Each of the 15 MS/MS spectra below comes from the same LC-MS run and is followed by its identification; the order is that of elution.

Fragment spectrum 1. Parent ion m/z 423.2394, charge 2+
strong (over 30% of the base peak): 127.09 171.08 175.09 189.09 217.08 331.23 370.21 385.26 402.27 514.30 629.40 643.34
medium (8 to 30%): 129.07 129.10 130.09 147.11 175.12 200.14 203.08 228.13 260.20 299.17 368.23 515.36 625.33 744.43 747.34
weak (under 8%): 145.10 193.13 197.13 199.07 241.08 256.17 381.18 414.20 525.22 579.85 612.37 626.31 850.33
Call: TDNIAAIK (prob. 99%)
Matched peaks: y_1 147.11; y_2 260.20; y_3 331.23; y_4 402.27; y_5 515.36; y_6 629.40; y_7 744.43; b_2 217.08; y_1-H2O 129.10; y_1-NH3 130.09; y_6-NH3 612.37; b_2-H2O 199.07; a_2 189.09; int IAA 256.17; int NIA 299.17; int NIAA 370.21; int DNIA 414.20

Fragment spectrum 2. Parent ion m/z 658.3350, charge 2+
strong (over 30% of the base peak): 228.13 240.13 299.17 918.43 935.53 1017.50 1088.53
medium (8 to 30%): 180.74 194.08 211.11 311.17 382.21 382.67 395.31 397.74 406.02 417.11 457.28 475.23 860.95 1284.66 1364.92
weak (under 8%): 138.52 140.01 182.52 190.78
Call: VQAVSNELNGER (prob. 90%)
Matched peaks: y_4 475.23; y_8 918.43; y_9 1017.50; y_10 1088.53; b_2 228.13; b_3 299.17; b_2-NH3 211.11

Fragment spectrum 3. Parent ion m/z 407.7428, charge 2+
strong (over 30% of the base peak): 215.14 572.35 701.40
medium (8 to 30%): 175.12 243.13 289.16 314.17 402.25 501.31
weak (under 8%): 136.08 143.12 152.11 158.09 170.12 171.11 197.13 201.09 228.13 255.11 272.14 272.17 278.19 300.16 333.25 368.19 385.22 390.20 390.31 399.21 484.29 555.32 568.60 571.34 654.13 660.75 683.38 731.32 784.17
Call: LEAVLNR (prob. 99%)
Matched peaks: y_1 175.12; y_2 289.16; y_3 402.25; y_4 501.31; y_5 572.35; y_6 701.40; b_2 243.13; b_3 314.17; y_1-NH3 158.09; y_2-NH3 272.14; y_3-NH3 385.22; y_4-NH3 484.29; y_5-NH3 555.32; y_6-H2O 683.38; a_2 215.14; int AV-CO 143.12; int AV 171.11; int EA 201.09; int LN 228.13; int EAV 300.16

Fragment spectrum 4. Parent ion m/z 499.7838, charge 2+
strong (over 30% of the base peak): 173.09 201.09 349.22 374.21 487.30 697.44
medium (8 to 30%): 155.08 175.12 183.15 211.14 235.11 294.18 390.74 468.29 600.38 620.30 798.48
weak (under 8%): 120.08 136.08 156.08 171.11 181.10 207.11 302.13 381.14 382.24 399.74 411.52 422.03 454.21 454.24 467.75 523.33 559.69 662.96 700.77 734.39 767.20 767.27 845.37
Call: AETPLLGAAR (prob. 99%)
Matched peaks: y_1 175.12; y_4 374.21; y_5 487.30; y_6 600.38; y_7 697.44; y_7(2+) 349.22; y_8 798.48; y_8(2+) 399.74; b_2 201.09; b_3 302.13; y_8-H2O(2+) 390.74; a_2 173.09; int LG 171.11; int PL-CO 183.15; int PL 211.14; int PLLGAA 523.33

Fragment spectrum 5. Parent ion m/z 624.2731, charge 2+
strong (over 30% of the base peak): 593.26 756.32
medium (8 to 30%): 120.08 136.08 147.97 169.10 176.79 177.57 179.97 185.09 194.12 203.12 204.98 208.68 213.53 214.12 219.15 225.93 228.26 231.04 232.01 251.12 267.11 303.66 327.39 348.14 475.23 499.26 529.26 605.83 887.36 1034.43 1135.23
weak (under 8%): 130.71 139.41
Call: GGVFMYPM[+15.9949]DSK (prob. 90%)
Matched peaks: y_5 593.26; y_6 756.32; y_7 887.36; y_8 1034.43; b_3 214.12; y_5-CH4SO 529.26; imm. F 120.08; imm. Y 136.08

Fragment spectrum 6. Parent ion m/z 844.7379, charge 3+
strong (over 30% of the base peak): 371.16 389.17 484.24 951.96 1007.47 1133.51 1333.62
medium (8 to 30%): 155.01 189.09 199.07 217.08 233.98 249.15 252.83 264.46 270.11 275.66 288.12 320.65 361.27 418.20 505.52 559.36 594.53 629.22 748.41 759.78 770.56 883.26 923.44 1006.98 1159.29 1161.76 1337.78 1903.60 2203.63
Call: DTATIQGPSGATVTVHQTSFDNER (prob. 90%)
Matched peaks: y_3 418.20; y_9 1133.51; y_11 1333.62; y_17(2+) 923.44; y_18(2+) 951.96; b_2 217.08; b_3 288.12; b_4 389.17; y_19-H2O(2+) 1006.98; y_19-NH3(2+) 1007.47; b_2-H2O 199.07; b_3-H2O 270.11; b_4-H2O 371.16; b_5-H2O 484.24; a_2 189.09

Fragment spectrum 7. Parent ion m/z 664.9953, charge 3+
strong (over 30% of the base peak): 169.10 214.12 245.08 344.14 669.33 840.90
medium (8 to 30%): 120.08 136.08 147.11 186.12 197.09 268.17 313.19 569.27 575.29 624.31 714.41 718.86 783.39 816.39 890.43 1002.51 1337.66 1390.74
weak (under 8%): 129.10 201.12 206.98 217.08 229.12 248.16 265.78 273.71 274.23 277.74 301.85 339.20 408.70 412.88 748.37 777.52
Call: VNVDEVSTFSHQAAM[+15.9949]LTK (prob. 99%)
Matched peaks: y_1 147.11; y_2 248.16; y_9 1002.51; y_10(2+) 575.29; y_12 1337.66; y_12(2+) 669.33; y_13(2+) 718.86; y_14(2+) 783.39; y_15(2+) 840.90; y_16(2+) 890.43; b_2 214.12; b_3 313.19; y_1-H2O 129.10; y_7-CH4SO 714.41; b_2-NH3 197.09; a_2 186.12; int EV-CO 201.12; int DE-CO 217.08; int EV 229.12; int DE 245.08; int VDE 344.14; imm. F 120.08

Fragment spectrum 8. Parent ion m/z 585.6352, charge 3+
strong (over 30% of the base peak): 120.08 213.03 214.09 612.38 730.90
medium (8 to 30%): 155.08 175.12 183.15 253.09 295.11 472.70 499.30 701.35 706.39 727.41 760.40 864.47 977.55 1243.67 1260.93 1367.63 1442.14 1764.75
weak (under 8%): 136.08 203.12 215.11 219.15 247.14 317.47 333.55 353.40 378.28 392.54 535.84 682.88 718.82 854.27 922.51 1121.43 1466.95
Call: FM[+15.9949]PGLSELHDLPAGVR (prob. 90%)
Matched peaks: y_1 175.12; y_5 499.30; y_6 612.38; y_7 727.41; y_8 864.47; y_9 977.55; y_14(2+) 730.90; b_2 295.11; imm. F 120.08

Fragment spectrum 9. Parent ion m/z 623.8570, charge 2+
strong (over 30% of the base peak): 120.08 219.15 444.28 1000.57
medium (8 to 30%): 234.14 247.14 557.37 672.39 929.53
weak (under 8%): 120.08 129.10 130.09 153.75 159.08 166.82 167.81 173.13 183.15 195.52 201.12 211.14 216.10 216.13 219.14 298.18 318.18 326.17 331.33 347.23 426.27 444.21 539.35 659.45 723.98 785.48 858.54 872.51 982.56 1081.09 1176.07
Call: FVAGSLDLPLSK (prob. 99%)
Matched peaks: y_2 234.14; y_3 347.23; y_4 444.28; y_5 557.37; y_6 672.39; y_7 785.48; y_8 872.51; y_9 929.53; y_10 1000.57; b_2 247.14; b_3 318.18; y_1-H2O 129.10; y_1-NH3 130.09; y_2-H2O 216.13; y_4-H2O 426.27; y_5-H2O 539.35; y_10-H2O 982.56; a_2 219.15; int SL-CO 173.13; int LP-CO 183.15; int SL 201.12; int LP 211.14; int AGS 216.10; int PLS 298.18; int DLP 326.17; imm. F 120.08

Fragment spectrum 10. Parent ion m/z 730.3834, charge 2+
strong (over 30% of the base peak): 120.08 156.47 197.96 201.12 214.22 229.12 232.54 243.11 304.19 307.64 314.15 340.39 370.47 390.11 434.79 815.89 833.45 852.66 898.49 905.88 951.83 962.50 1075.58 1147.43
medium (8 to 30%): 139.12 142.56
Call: AGNAALEEIVM[+15.9949]AVR (prob. 90%)
Matched peaks: y_7 833.45; y_8 962.50; y_9 1075.58; b_3 243.11; b_4 314.15; y_8-CH4SO 898.49

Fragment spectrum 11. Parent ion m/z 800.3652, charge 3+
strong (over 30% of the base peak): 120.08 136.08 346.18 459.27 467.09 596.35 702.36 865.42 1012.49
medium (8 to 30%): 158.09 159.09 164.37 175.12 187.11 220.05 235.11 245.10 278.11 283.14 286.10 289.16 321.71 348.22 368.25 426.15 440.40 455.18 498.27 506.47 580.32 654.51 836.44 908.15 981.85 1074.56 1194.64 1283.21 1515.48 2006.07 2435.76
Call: VSSIDSANYTDSFFYNEIGNR (prob. 90%)
Matched peaks: y_1 175.12; y_2 289.16; y_3 346.18; y_4 459.27; y_6 702.36; y_7 865.42; y_8 1012.49; b_2 187.11; y_1-NH3 158.09; int SF 235.11; int NY 278.11; imm. F 120.08; imm. Y 136.08

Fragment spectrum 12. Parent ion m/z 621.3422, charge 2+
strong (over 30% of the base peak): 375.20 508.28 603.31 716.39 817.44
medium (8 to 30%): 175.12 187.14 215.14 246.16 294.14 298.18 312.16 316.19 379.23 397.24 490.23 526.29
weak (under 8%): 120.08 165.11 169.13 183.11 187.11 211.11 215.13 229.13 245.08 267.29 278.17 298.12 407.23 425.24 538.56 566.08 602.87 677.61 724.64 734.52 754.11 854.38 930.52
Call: [-17.0265]-QVTITLLDEAR (prob. 99%)
Matched peaks: y_1 175.12; y_2 246.16; y_3 375.20; y_4 490.23; y_5 603.31; y_6 716.39; y_7 817.44; y_8 930.52; b_2 211.11; b_3 312.16; b_4 425.24; b_5 526.29; y_2-NH3 229.13; b_3-H2O 294.14; b_4-H2O 407.23; b_5-H2O 508.28; a_2 183.11; a_4 397.24; int TI-CO 187.14; int TI 215.14; int DE 245.08; int TIT-H2O 298.18; int TIT 316.19

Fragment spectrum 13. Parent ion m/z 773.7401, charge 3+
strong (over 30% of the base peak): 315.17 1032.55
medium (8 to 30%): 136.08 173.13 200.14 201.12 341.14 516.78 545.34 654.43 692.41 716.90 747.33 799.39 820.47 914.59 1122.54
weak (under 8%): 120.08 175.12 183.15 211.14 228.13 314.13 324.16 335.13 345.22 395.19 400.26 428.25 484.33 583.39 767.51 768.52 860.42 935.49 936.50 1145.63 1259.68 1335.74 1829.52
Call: TVNIPDTVGYNIPDQFGSLIR (prob. 99%)
Matched peaks: y_1 175.12; y_5 545.34; y_6 692.41; y_7 820.47; y_8 935.49; y_9 1032.55; y_9(2+) 516.78; y_10 1145.63; y_11 1259.68; b_2 201.12; b_3 315.17; b_4 428.25; a_2 173.13; a_4 400.26; int IP-CO 183.15; int NI-CO 200.14; int IP 211.14; int NI 228.13; int PDT 314.13; int GYN 335.13; int PDQ 341.14; imm. F 120.08; imm. Y 136.08; y_8+i 936.50

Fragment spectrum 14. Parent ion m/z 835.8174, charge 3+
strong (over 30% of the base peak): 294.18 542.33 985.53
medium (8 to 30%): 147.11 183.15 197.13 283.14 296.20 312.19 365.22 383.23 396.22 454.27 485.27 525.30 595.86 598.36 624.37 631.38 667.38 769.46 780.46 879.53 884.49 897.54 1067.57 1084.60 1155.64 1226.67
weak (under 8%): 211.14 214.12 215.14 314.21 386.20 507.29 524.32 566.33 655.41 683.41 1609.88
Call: ITVVNASLVPLTAAAVTDNLPANIK (prob. 99%)
Matched peaks: y_1 147.11; y_5 542.33; y_6 655.41; y_7 769.46; y_8 884.49; y_9 985.53; y_10 1084.60; y_11 1155.64; y_12 1226.67; b_2 215.14; b_3 314.21; b_6 598.36; b_9 897.54; y_5-NH3 525.30; y_10-NH3 1067.57; b_2-H2O 197.13; b_3-H2O 296.20; b_7-H2O 667.38; b_8-H2O 780.46; b_9-H2O 879.53; int PL-CO 183.15; int PL 211.14; int VN 214.12; int PAN 283.14; int PLT-H2O 294.18; int PLT 312.19; int PLTA 383.23; int NASL 386.20; int NLPA 396.22; int PLTAA 454.27

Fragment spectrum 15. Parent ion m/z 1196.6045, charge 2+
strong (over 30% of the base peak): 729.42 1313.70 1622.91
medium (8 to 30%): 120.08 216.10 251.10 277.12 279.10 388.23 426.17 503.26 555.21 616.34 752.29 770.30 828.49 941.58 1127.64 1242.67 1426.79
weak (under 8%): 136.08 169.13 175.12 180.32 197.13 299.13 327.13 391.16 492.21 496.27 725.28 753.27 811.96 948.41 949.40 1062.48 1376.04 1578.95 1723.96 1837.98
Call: DYFENTPVIADGELVLLDNVR (prob. 99%)
Matched peaks: y_1 175.12; y_3 388.23; y_4 503.26; y_5 616.34; y_6 729.42; y_7 828.49; y_8 941.58; y_10 1127.64; y_11 1242.67; y_12 1313.70; y_13 1426.79; y_15 1622.91; y_15(2+) 811.96; y_16 1723.96; y_17 1837.98; b_2 279.10; b_3 426.17; b_4 555.21; b_6 770.30; b_6-H2O 752.29; b_6-NH3 753.27; b_8-H2O 948.41; b_8-NH3 949.40; b_9-NH3 1062.48; a_2 251.10; int PV-CO 169.13; int PV 197.13; int NT 216.10; int FE 277.12; int FEN 391.16; int FENT 492.21; int PVIAD 496.27; imm. F 120.08; imm. Y 136.08

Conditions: Biological source: Candidatus Thiodictyon syntrophicum str. Cad16. Cell pellets lysed in sodium deoxycholate, sonicated, digested with iST kit; nanoLC C18 column, Q Exactive DDA, label-free quantification with MaxQuant. Conditions of this sample: strain: Cad16T; genome: GCA_002813775.1; material: cells from in situ dialysis bag culture; medium: autotrophic Pfennig's medium II; setting: Lake Cadagno chemocline, in situ. The digest was prepared with trypsin. Fragmentation: HCD; instrument: Q Exactive.